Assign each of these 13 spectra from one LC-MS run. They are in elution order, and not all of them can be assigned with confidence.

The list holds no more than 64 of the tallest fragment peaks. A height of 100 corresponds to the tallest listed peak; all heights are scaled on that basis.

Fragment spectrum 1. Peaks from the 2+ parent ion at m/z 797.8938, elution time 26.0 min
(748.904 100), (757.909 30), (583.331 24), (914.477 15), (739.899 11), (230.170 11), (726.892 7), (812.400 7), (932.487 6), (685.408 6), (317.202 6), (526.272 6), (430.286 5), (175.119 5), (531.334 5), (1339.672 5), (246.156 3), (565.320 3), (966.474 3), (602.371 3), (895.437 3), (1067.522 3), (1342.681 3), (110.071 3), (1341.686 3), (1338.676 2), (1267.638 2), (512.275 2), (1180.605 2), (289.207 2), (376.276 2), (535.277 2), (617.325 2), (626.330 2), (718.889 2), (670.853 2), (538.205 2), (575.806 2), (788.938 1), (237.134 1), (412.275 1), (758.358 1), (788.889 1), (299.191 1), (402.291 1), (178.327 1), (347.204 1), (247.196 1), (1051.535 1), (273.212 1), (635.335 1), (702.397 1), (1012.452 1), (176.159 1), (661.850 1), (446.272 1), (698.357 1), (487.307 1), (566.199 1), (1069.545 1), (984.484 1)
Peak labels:
- y1 +R, 175.119
- y2 +A, 246.156
- y3 +T, 347.204
- y4 +V, 446.272
- y5 +H, 583.331
- y6 +N[Deamidated], 698.357
- y8 +GG, 812.400
- b1 +[TMT6plex]-S, 317.202
- b2 +L, 430.286
- b3 +T, 531.334
- b4 +A, 602.371
- b8, 1012.452
- y5-18, 565.320
- y9-98, 895.437
- y10-98, 966.474
- y11-98, 1067.522
- y12-98, 1180.605
- b2-18, 412.275
- b5-98, 685.408
- b8-98, 914.477
- b9-98, 1051.535
- b9-98^2+, 526.272
- b10-98^2+, 575.806
- b11-98^2+, 626.330
- b12-98^2+, 661.850
- a1, 289.207
- a2, 402.291
- precursor-98^2+, 748.904
- precursor-18^2+, 788.889
- int(HV), 237.134
- immonium H, 110.071
- whole tag, 230.170
Proposed peptides:
1. [TMT6plex]-SLTAT[Phospho]GGN[Deamidated]HVTAR | 0.90
Elemental formula: C60[13C]4H109N19[15N]O25P
Calculated monoisotopic mass: 1593.7715 Da
Mass error: +1.0 ppm
Order not fixed by the main ion series: none

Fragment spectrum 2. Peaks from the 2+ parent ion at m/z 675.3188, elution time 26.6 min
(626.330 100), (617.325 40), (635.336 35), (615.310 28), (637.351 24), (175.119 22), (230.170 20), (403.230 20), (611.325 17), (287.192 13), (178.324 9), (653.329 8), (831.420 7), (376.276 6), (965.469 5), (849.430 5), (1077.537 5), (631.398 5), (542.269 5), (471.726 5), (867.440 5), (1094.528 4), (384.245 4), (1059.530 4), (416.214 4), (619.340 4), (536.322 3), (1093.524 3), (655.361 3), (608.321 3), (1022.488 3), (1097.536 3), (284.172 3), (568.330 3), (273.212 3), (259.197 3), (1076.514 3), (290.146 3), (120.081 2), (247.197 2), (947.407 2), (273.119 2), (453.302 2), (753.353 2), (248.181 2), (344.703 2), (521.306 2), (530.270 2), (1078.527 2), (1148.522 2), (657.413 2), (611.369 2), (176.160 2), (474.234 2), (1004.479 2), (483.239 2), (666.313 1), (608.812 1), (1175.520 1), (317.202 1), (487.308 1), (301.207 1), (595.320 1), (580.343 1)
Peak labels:
- y1 +R, 175.119
- y2 +D, 290.146
- y3 +L, 403.230
- y5 +PD, 615.310
- b1 +[TMT6plex]-G, 287.192
- b2 +P, 384.245
- b4 +PS, 568.330
- b7 +S[Phospho]PD, 947.407
- b9 +LD, 1175.520
- y2-17, 273.119
- y9-98, 965.469
- y9-98^2+, 483.239
- b5-98, 637.351
- b7-98, 849.430
- b9-98, 1077.537
- a1, 259.197
- a3, 453.302
- precursor-98^2+, 626.330
- precursor-18^2+, 666.313
- whole tag, 230.170
Proposed peptides:
1. [TMT6plex]-GPPSS[Phospho]PDLDR | 0.98
Elemental formula: C51[13C]4H90N14[15N]O22P
Calculated monoisotopic mass: 1348.6227 Da
Mass error: +0.3 ppm
Peptide ends: one end was not made by the enzyme
Order not fixed by the main ion series: P3-S4, P6-D7

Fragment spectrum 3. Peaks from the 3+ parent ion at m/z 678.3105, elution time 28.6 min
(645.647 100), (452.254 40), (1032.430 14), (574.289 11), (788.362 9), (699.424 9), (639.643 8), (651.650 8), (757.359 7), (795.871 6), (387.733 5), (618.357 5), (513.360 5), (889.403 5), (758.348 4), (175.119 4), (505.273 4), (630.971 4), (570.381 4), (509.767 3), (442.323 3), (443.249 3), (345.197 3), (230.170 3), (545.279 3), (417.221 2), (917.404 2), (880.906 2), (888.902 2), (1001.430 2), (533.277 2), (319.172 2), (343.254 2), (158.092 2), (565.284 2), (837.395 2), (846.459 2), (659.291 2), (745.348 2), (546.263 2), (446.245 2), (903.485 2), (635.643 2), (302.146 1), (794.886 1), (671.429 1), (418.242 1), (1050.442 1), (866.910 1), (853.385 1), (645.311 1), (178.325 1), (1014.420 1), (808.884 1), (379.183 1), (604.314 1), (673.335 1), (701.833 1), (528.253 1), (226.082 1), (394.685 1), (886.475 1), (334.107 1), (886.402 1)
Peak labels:
- y1 +R, 175.119
- y3 +GS, 319.172
- y4 +V, 418.242
- y5 +S, 505.273
- y6 +L, 618.357
- y7^2+ +R, 387.733
- y8^2+ +E, 452.254
- y9^2+ +D, 509.767
- y10^2+ +E, 574.289
- b1 +[TMT6plex]-N[Deamidated], 345.197
- y1-17, 158.092
- y3-17, 302.146
- y8-17, 886.475
- y8-18^2+, 443.249
- y10-18^2+, 565.284
- y13-18^2+, 701.833
- y14-18^2+, 745.348
- y15-98^2+, 795.871
- b5-98, 673.335
- b6-98, 788.362
- b7-98, 917.404
- b8-98, 1032.430
- b10-98^2+, 659.291
- b13-98^2+, 808.884
- b14-98^2+, 837.395
- b15-98^2+, 880.906
- precursor-98^3+, 645.647
- whole tag, 230.170
Proposed peptides:
1. [TMT6plex]-N[Deamidated]T[Phospho]SASDEDERLSVGSR | 0.90
Elemental formula: C74[13C]4H131N23[15N]O37P
Calculated monoisotopic mass: 2031.8949 Da
Mass error: +7.3 ppm
Order not fixed by the main ion series: T2-D6, G14-S15

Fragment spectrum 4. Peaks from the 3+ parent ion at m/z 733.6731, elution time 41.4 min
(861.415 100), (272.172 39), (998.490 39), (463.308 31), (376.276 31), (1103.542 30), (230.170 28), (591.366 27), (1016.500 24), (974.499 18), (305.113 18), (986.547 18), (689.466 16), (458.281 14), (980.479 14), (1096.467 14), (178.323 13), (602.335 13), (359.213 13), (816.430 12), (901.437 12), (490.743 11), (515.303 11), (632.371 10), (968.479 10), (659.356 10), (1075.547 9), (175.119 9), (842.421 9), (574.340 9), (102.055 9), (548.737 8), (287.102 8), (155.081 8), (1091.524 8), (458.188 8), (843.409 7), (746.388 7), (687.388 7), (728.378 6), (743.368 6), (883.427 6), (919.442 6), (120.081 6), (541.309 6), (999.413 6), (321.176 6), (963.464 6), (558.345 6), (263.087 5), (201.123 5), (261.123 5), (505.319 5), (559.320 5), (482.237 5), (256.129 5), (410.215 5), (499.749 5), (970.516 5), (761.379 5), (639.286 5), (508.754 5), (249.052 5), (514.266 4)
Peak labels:
- y1 +R, 175.119
- y2 +P, 272.172
- y5 +LS[Phospho]S, 639.286
- y9, 999.413
- y10 +P, 1096.467
- y10^2+, 548.737
- b1 +[TMT6plex]-E, 359.213
- b2 +V, 458.281
- b3 +G, 515.303
- b4 +S, 602.335
- b5 +G, 659.356
- b6 +S, 746.388
- b7 +N[Deamidated], 861.415
- b8 +L, 974.499
- b9 +E, 1103.542
- y5-98, 541.309
- y7-98, 743.368
- y9-98, 901.437
- y10-98, 998.490
- y10-98^2+, 499.749
- b6-18, 728.378
- b7-18, 843.409
- a4, 574.340
- a9, 1075.547
- int(PG), 155.081
- int(PGT), 256.129
- int(PGTSD), 458.188
- immonium E, 102.055
- whole tag, 230.170
Proposed peptides:
1. [TMT6plex]-EVGSGSN[Deamidated]LEPGTSDLS[Phospho]SPR | 0.90
Elemental formula: C84[13C]4H145N23[15N]O39P
Calculated monoisotopic mass: 2197.9943 Da
Mass error: +1.4 ppm
Order not fixed by the main ion series: G11-D14, L15-S17

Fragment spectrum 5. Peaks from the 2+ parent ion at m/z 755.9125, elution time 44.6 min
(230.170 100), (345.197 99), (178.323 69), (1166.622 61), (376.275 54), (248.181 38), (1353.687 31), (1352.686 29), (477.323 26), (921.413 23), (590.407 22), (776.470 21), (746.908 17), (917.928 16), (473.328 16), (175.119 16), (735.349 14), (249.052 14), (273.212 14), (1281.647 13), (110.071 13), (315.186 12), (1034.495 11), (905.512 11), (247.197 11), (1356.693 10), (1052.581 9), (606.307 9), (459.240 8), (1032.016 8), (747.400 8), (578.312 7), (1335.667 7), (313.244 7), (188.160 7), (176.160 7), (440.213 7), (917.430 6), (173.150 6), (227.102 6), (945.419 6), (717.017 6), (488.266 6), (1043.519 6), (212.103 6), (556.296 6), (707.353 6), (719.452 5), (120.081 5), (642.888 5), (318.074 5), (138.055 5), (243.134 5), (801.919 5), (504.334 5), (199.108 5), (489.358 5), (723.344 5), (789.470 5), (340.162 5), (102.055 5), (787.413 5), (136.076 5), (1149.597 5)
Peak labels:
- y1 +K[TMT6plex], 376.275
- y2 +T, 477.323
- y3 +I, 590.407
- y4 +E, 719.452
- y5 +G, 776.470
- y6 +E, 905.512
- y7 +F, 1052.581
- y8 +N, 1166.622
- b1 +[TMT6plex]-N[Deamidated], 345.197
- b2 +N, 459.240
- b3 +F, 606.307
- b4 +E, 735.349
- b6 +GE, 921.413
- b7 +I, 1034.495
- y8-17, 1149.597
- a3, 578.312
- a4, 707.353
- precursor-18^2+, 746.908
- precursor-17^2+, 747.400
- int(EI), 243.134
- immonium E, 102.055
- immonium F, 120.081
- whole tag, 230.170
Proposed peptides:
1. [TMT6plex]-N[Deamidated]NFEGEITK[TMT6plex] | 0.99
Elemental formula: C61[13C]8H109N13[15N]2O22
Calculated monoisotopic mass: 1509.8081 Da
Mass error: +1.6 ppm
Order not fixed by the main ion series: none

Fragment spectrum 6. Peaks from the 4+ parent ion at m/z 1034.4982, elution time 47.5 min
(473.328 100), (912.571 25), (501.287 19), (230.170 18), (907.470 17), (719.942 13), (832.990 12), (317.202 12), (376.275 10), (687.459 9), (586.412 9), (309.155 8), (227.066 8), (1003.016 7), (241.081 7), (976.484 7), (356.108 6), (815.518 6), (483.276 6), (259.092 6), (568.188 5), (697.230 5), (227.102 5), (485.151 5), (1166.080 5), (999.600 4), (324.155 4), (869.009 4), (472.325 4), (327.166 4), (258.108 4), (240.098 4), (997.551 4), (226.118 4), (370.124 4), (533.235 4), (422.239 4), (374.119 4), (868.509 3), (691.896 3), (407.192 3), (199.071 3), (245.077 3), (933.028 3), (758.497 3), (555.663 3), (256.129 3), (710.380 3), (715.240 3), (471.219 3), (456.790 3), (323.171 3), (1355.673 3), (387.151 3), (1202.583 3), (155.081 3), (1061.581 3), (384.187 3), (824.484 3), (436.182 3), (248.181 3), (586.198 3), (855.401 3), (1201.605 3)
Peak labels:
- y1 +K[TMT6plex], 376.275
- y2 +P, 473.328
- y3 +I, 586.412
- y4 +T, 687.459
- y5 +A, 758.497
- y6 +G, 815.518
- y7 +P, 912.571
- y7^2+, 456.790
- y8 +S, 999.600
- y13^2+, 691.896
- b1 +[TMT6plex]-S, 317.202
- b3 +PS, 501.287
- b7, 907.470
- b3-18, 483.276
- b11-98, 1201.605
- int(PG), 155.081
- int(PGA), 226.118
- int(PE), 227.102
- int(PAS), 256.129
- int(PEP), 324.155
- int(PGAT), 327.166
- int(PASGA), 384.187
- int(PPPD), 407.192
- int(PASGAS), 471.219
- int(PEIRVN[Deamidated]), 710.380
- whole tag, 230.170
Proposed peptides:
1. [TMT6plex]-SPSPPPDGS[Phospho]PAAT[Phospho]PEIRVN[Deamidated]HEPEPASGASPGATIPK[TMT6plex] | 0.50
2. [TMT6plex]-SPSPPPDGS[Phospho]PAAT[Phospho]PEIRVNHEPEPASGASPGATIPK[TMT6plex] picked at isotope +1 | 0.35
3. something unlisted | 0.15

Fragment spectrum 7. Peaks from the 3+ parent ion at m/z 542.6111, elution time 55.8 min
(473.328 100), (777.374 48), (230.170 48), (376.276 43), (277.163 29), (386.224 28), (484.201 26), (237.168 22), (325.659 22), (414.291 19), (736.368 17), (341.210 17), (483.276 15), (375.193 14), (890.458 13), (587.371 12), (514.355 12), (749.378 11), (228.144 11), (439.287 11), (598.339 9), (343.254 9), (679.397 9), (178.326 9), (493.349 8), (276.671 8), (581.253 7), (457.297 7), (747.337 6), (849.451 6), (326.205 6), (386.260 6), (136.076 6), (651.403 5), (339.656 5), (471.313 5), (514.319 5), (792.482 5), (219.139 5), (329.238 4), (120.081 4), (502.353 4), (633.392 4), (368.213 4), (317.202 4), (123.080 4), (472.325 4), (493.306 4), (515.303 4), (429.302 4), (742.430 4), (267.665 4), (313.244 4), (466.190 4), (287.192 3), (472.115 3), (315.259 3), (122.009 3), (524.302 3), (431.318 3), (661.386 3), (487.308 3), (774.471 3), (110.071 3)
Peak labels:
- y1 +K[TMT6plex], 376.276
- y2 +P, 473.328
- y2^2+, 237.168
- y3 +N, 587.371
- y4 +C[Methylthio], 736.368
- y5 +L, 849.451
- b1 +[TMT6plex]-S, 317.202
- b2 +S[Phospho], 484.201
- b3 +P, 581.253
- b5 +PV, 777.374
- b6 +L, 890.458
- b2-98, 386.224
- b2-18, 466.190
- b3-98, 483.276
- b5-98, 679.397
- b6-98, 792.482
- a5, 749.378
- whole tag, 230.170
Proposed peptides:
1. [TMT6plex]-SS[Phospho]PPVLC[Methylthio]NPK[TMT6plex] | 0.98
Elemental formula: C62[13C]8H119N14[15N]2O21PS2
Calculated monoisotopic mass: 1624.8124 Da
Mass error: -0.6 ppm
Peptide ends: one end was not made by the enzyme
Order not fixed by the main ion series: P4-V5

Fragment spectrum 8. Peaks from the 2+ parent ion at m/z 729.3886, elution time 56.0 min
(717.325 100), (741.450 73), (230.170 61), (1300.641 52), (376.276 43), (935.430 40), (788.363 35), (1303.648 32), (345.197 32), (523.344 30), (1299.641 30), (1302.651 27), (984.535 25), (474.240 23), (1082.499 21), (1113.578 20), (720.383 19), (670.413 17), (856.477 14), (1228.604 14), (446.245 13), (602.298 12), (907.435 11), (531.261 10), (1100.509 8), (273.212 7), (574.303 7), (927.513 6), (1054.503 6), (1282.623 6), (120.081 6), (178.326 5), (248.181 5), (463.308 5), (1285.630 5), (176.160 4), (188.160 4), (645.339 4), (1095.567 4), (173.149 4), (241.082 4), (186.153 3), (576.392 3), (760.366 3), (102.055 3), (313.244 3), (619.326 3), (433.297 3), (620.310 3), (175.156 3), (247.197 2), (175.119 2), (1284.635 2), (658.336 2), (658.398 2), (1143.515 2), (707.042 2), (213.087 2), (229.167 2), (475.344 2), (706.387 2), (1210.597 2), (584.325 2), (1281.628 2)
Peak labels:
- y1 +K[TMT6plex], 376.276
- y2 +F, 523.344
- y3 +F, 670.413
- y4 +A, 741.450
- y5 +N[Deamidated], 856.477
- y6 +A, 927.513
- y7 +G, 984.535
- y8 +E, 1113.578
- b1 +[TMT6plex]-D, 345.197
- b2 +E, 474.240
- b3 +G, 531.261
- b4 +A, 602.298
- b5 +N[Deamidated], 717.325
- b6 +A, 788.363
- b7 +F, 935.430
- b8 +F, 1082.499
- y8-18, 1095.567
- a2, 446.245
- a4, 574.303
- a6, 760.366
- a7, 907.435
- a8, 1054.503
- precursor-18^2+, 720.383
- immonium E, 102.055
- immonium F, 120.081
- whole tag, 230.170
Proposed peptides:
1. [TMT6plex]-DEGAN[Deamidated]AFFK[TMT6plex] | 0.99
Elemental formula: C61[13C]8H102N12[15N]2O20
Calculated monoisotopic mass: 1456.7604 Da
Mass error: +1.5 ppm
Order not fixed by the main ion series: none

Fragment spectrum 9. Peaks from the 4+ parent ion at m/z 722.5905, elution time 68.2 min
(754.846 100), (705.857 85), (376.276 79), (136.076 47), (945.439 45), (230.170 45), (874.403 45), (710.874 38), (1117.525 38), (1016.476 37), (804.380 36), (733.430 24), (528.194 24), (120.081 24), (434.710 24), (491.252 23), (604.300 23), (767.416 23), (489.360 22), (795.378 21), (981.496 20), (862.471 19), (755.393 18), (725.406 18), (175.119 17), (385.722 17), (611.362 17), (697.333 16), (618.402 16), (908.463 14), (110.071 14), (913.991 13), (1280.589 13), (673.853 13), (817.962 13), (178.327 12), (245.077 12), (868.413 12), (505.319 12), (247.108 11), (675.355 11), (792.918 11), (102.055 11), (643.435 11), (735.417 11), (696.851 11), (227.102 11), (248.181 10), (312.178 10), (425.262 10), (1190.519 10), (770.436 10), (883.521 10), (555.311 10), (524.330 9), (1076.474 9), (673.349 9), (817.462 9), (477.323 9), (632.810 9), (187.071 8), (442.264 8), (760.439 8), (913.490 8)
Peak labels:
- y1 +R, 175.119
- y2 +H, 312.178
- y3 +I, 425.262
- y4 +V, 524.330
- y5 +S, 611.362
- y6 +N, 725.406
- y7 +C[Methylthio], 874.403
- y8 +A, 945.439
- y9 +A, 1016.476
- y10 +T, 1117.525
- y11 +Y, 1280.589
- b5, 868.413
- b5^2+, 434.710
- b6 +L, 981.496
- b6^2+, 491.252
- b8^2+ +PE, 604.300
- b9^2+ +G, 632.810
- b10^2+ +Q[Deamidated], 697.333
- b11^2+ +D, 754.846
- b12^2+ +V, 804.380
- b5-98, 770.436
- b5-98^2+, 385.722
- b6-98, 883.521
- b6-98^2+, 442.264
- b8-98^2+, 555.311
- b11-98^2+, 705.857
- b12-98^2+, 755.393
- b12-18^2+, 795.378
- int(EG), 187.071
- int(PE), 227.102
- int(Q[Deamidated]D), 245.077
- int(PEGQ[Deamidated]D), 528.194
- immonium E, 102.055
- immonium H, 110.071
- immonium Y, 136.076
- whole tag, 230.170
Proposed peptides:
1. [TMT6plex]-RVS[Phospho]TDLPEGQ[Deamidated]DVYTAAC[Methylthio]NSVIHR | 0.90
Elemental formula: C115[13C]4H193N33[15N]O43PS2
Calculated monoisotopic mass: 2886.3244 Da
Mass error: +2.9 ppm
Order not fixed by the main ion series: R1-D5, P7-E8

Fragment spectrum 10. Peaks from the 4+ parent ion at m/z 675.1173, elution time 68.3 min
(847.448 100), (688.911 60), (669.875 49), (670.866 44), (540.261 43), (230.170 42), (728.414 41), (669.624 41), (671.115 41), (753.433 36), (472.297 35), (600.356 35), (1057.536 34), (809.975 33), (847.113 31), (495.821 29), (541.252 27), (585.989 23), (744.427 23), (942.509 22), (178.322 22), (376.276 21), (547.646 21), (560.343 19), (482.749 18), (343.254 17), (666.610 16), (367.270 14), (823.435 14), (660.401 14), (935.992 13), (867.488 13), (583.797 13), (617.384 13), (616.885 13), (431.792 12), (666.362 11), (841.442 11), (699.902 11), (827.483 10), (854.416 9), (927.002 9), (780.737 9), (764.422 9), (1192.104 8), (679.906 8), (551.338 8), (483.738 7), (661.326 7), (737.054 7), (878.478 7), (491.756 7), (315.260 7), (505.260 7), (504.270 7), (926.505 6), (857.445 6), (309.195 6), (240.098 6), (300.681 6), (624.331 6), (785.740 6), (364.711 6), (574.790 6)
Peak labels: none made
Proposed peptides: no reliable match

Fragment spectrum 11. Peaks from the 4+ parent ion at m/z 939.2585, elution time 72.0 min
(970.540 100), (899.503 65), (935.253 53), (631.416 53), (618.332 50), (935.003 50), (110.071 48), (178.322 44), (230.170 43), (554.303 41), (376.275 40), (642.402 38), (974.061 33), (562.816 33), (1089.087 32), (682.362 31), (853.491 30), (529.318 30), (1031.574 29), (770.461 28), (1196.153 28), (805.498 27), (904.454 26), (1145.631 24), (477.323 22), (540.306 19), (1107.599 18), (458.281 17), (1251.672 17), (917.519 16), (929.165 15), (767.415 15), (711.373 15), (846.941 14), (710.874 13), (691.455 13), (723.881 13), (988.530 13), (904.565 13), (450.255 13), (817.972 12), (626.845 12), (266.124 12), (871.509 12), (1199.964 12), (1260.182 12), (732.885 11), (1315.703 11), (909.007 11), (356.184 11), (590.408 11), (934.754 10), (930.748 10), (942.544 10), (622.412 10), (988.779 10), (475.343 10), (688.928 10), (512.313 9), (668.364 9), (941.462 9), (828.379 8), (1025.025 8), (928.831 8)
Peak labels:
- y1 +K[TMT6plex], 376.275
- y2 +T, 477.323
- y3 +L, 590.408
- y4 +T, 691.455
- y5 +N, 805.498
- y6 +V, 904.565
- y7^2+ +K[TMT6plex], 631.416
- y8^2+ +D, 688.928
- y10^2+ +EE, 817.972
- y11^2+ +A, 853.491
- y12^2+ +Q, 917.519
- y13^2+ +L, 974.061
- y14^2+ +D, 1031.574
- y15^2+ +D, 1089.087
- y16^2+ +L, 1145.631
- y17^2+ +T, 1196.153
- y18^2+ +Q, 1260.182
- y20^3+ +HQ, 928.831
- b1 +[TMT6plex]-K[Succinyl], 458.281
- b2 +A, 529.318
- b3 +L, 642.402
- b4 +Q, 770.461
- b5 +E, 899.503
- b5^2+, 450.255
- b6 +A, 970.540
- b7 +H, 1107.599
- b7^2+, 554.303
- b8^2+ +Q, 618.332
- b9^2+ +Q, 682.362
- b10^2+ +T, 732.885
- b12^2+ +LD, 846.941
- b13^2+ +D, 904.454
- b15^2+ +LQ, 1025.025
- y7-18^2+, 622.412
- y12-17^2+, 909.007
- y18-17^2+, 1251.672
- y19-17^2+, 1315.703
- b10-18^2+, 723.881
- a5, 871.509
- a6, 942.544
- precursor-18^4+, 934.754
- precursor-17^4+, 935.003
- int(HQ), 266.124
- immonium H, 110.071
- whole tag, 230.170
- y20^3+ isotope, 929.165
- precursor-17^4+ isotope, 935.253
Proposed peptides:
1. [TMT6plex]-K[Succinyl]ALQEAHQQTLDDLQAEEDK[TMT6plex]VNTLTK[TMT6plex] | 0.90
Elemental formula: C153[13C]12H272N39[15N]3O56
Calculated monoisotopic mass: 3753.0041 Da
Mass error: +0.2 ppm
Order not fixed by the main ion series: none

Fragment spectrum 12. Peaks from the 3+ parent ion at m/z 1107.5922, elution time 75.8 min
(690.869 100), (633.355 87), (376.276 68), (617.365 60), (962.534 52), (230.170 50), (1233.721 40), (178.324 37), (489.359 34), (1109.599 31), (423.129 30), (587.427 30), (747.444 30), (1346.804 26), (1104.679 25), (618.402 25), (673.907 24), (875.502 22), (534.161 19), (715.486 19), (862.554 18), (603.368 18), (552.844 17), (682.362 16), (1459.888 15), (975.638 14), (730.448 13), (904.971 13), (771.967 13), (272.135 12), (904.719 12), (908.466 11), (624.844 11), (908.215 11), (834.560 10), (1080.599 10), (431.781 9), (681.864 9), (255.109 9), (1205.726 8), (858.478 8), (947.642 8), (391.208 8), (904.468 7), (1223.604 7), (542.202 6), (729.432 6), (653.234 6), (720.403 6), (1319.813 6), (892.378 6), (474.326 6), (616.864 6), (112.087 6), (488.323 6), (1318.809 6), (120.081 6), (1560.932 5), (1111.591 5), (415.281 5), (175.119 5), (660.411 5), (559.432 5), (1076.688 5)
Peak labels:
- y1 +K[TMT6plex], 376.276
- y2 +I, 489.359
- y3 +E, 618.402
- y4 +E, 747.444
- y5 +Q, 875.502
- y6 +S, 962.534
- y7 +F, 1109.599
- y8^2+ +R, 633.355
- y9^2+ +D, 690.869
- b1 +[TMT6plex]-K[TMT6plex], 587.427
- b2 +Q, 715.486
- b3 +F, 862.554
- b3^2+, 431.781
- b4 +L, 975.638
- b4^2+, 488.323
- b5 +E, 1104.679
- b5^2+, 552.844
- b6 +E, 1233.721
- b6^2+, 617.365
- b7 +L, 1346.804
- b7^2+, 673.907
- b8 +L, 1459.888
- b8^2+, 730.448
- b9 +T, 1560.932
- y4-18, 729.432
- y5-17, 858.478
- y8-17^2+, 624.844
- y9-18^2+, 681.864
- y9-17^2+, 682.362
- b9-18^2+, 771.967
- a1, 559.432
- a3, 834.560
- a4, 947.642
- a5, 1076.688
- a6, 1205.726
- a7, 1318.809
- int(DR), 272.135
- int(RFS), 391.208
- immonium R-17, 112.087
- immonium F, 120.081
- whole tag, 230.170
- a7 isotope, 1319.813
Proposed peptides:
1. [TMT6plex]-K[TMT6plex]QFLEELLTTQC[Methylthio]DRFSQEEIK[TMT6plex] picked at isotope +2 | 0.85
2. [TMT6plex]-K[TMT6plex]QFLEELLTTQ[Deamidated]C[Methylthio]DRFSQEEIK[TMT6plex] picked at isotope +1 | 0.10
Elemental formula: C138[13C]12H243N32[15N]3O44S2
Calculated monoisotopic mass: 3317.7608 Da
Order not fixed by the main ion series: T10-C12

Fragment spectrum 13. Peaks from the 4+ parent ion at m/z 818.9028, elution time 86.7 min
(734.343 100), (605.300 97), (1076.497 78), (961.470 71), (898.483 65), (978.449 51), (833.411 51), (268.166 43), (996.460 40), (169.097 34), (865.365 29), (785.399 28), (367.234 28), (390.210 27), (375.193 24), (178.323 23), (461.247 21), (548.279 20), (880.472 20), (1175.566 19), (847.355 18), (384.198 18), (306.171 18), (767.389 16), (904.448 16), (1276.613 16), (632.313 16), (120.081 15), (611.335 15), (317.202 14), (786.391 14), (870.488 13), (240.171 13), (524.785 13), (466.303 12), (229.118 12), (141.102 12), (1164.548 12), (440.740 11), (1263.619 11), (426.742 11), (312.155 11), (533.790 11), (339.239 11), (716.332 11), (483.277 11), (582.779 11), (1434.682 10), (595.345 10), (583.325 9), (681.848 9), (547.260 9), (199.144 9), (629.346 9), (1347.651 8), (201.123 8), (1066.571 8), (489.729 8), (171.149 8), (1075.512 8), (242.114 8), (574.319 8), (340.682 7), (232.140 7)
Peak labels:
- y2 +GR, 232.140
- y4 +GT, 390.210
- y5 +A, 461.247
- y6 +S, 548.279
- y7 +G, 605.300
- y8 +E, 734.343
- y9 +V, 833.411
- y10 +A, 904.448
- y11 +G, 961.470
- y12 +N[Deamidated], 1076.497
- y13 +V, 1175.566
- y14 +T, 1276.613
- y15 +A, 1347.651
- y16 +S, 1434.682
- b1 +[TMT6plex]-S, 317.202
- b4 +PSQ, 629.346
- b7 +S[Phospho]SL, 996.460
- b9 +PA, 1164.548
- b10 +V, 1263.619
- y8-18, 716.332
- b3-18, 483.277
- b4-18, 611.335
- b6-98, 785.399
- b6-18, 865.365
- b7-98, 898.483
- b7-18, 978.449
- b8-18, 1075.512
- b9-98, 1066.571
- int(PA-28), 141.102
- int(PA), 169.097
- int(VV-28), 171.149
- int(VV), 199.144
- int(SL), 201.123
- int(VE), 229.118
- int(PAV), 268.166
- int(PAVV), 367.234
- int(PAVVV), 466.303
- int(PAVVVE), 595.345
- immonium F, 120.081
Proposed peptides:
1. [TMT6plex]-SPSQS[Phospho]SLPAVVVETFSATVN[Deamidated]GAVEGSAGTGR | 0.90
Elemental formula: C133[13C]4H224N36[15N]O53P
Calculated monoisotopic mass: 3271.5812 Da
Mass error: +0.3 ppm
Order not fixed by the main ion series: P2-Q4, S5-L7, P8-A9, V11-F15, G28-T29, G30-R31

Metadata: Species: Mus musculus. Conditions of this sample: strain: C57BL/6J; material: quadriceps muscle; extract: TiO2 phosphopeptide enrichment (acetyl-lysine flow-through); sex: male; mixed groups: young, aged, aged + Corylin, pooled reference. Enzyme used for proteolysis: trypsin. For these measurements the instrument was Orbitrap Fusion Lumos.